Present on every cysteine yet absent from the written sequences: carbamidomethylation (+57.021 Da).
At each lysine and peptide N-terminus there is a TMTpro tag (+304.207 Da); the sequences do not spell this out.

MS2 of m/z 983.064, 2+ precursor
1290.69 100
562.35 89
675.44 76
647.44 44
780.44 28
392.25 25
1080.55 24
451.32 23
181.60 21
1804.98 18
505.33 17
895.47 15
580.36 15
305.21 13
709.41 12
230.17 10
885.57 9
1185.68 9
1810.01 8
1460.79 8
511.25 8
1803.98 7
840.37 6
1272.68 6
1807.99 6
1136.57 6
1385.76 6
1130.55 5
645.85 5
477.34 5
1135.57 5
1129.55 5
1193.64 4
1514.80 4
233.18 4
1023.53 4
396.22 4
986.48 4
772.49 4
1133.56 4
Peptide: SLGIPLGQDAEEK
Match confidence: very strong, 99%
PTMs: only the fixed ones | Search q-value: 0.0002 | Organism: Mus musculus | Observed mass: 1964.113 Da | Peptide ends: one end was not made by the enzyme | Order not shown by the fragments: none
What each peak is: 305.21: whole tag, 392.25: b1, 396.22: int(PLGQ), 451.32: y1, 477.34: a2, 505.33: b2, 511.25: int(PLGQD), 562.35: b3, 580.36: y2, 645.85: y9²⁺, 647.44: a4, 675.44: b4, 709.41: y3, 772.49: b5, 780.44: y4, 885.57: b6, 895.47: y5, 1023.53: y6, 1080.55: y7, 1185.68: b9, 1193.64: y8, 1272.68: y9-H2O, 1290.69: y9, 1385.76: b11, 1460.79: y11, 1514.80: b12

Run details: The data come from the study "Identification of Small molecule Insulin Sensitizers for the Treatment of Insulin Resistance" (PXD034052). Sample source (organism): Mus musculus. The peptides come from proteins digested with trypsin. The peptide ions were fragmented by HCD; the mass spectrometer was Orbitrap Eclipse.